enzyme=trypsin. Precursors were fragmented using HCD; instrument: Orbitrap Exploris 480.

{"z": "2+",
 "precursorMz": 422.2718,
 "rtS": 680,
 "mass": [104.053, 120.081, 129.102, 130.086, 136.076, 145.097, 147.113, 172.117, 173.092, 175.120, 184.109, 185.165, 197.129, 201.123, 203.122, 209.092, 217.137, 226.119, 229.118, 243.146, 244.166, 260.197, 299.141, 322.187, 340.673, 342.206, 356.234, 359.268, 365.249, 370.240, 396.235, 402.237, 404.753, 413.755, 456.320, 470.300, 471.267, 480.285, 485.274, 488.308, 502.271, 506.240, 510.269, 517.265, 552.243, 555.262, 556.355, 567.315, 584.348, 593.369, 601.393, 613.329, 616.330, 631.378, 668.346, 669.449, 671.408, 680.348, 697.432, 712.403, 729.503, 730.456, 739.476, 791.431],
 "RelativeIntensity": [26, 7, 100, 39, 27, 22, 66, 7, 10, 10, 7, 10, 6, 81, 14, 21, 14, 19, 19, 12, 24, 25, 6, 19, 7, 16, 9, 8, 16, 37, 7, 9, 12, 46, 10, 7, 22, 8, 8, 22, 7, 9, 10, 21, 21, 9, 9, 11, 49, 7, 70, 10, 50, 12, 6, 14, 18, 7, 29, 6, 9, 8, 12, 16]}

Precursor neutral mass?
842.529 Da, calculated as (m/z − 1.00728) × 2.

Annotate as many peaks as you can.
147.113 y1, 260.197 y2, 359.268 y3, 488.308 y4, 601.393 y5, 365.249 y6++, 243.146 b2, 356.234 b3, 485.274 b4, 584.348 b5, 697.432 b6, 129.102 y1-H2O, 130.086 y1-NH3, 470.300 y4-H2O, 226.119 b2-NH3, 567.315 b5-NH3, 413.755 parent-NH3++, 342.206 IEV internal

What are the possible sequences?
NKIEVIK [99%]

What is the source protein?
Dihydrolipoyl dehydrogenase (Celly_0193, F0RGK3, Cellulophaga lytica), residues 104 to 110.